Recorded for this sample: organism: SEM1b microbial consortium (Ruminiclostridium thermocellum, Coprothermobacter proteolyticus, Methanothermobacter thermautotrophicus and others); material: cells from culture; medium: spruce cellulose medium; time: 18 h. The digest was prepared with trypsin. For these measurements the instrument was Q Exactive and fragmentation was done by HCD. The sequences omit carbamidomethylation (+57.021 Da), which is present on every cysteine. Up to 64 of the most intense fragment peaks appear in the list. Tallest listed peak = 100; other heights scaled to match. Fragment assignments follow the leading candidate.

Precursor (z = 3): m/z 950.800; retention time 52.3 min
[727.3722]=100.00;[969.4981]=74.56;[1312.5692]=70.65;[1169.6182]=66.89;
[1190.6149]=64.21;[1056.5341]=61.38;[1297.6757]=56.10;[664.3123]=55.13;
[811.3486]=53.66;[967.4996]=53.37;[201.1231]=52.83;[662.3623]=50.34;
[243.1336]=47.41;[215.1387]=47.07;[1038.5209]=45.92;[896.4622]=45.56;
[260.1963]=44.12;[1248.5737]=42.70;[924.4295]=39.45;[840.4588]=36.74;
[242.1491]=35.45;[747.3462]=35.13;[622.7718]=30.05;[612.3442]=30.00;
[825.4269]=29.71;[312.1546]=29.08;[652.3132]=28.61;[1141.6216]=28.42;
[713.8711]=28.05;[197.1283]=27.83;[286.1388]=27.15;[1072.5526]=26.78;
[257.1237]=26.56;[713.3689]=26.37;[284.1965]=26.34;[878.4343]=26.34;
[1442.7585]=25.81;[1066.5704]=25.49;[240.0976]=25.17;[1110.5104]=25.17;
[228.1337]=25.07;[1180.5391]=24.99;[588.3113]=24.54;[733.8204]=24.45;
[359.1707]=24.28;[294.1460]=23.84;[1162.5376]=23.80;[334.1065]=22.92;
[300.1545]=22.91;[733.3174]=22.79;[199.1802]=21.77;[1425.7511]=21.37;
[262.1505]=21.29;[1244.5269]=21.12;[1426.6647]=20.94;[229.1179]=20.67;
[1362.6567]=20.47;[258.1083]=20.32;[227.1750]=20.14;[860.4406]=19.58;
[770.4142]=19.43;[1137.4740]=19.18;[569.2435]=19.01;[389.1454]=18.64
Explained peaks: y2 (260.1963); y6 (664.3123); y7 (811.3486); y8 (924.4295); y9 (1110.5104); y11 (1312.5692); b5 (612.3442); b6 (727.3722); b7 (840.4588); b8 (969.4981); b9 (1056.5341); b10 (1169.6182); b11 (1297.6757); b12^2 (713.3689); y7-64 (747.3462); y11-64 (1248.5737); b9-18 (1038.5209); a10 (1141.6216); SDW internal (389.1454); b12^2 isotope (713.8711)
Best hit: VRENIDLESLQQLSDWIM[Oxidation]SSDDLK
Estimated confidence: 0.99
Monoisotopic mass: 2849.3753 Da; Matched intensity: 43%; Bonds covered: 14 of 23; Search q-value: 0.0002; Neutral mass: 2849.378 Da; Order taken from the database: V1-I5, S14-D15, S19-D22, L23-K24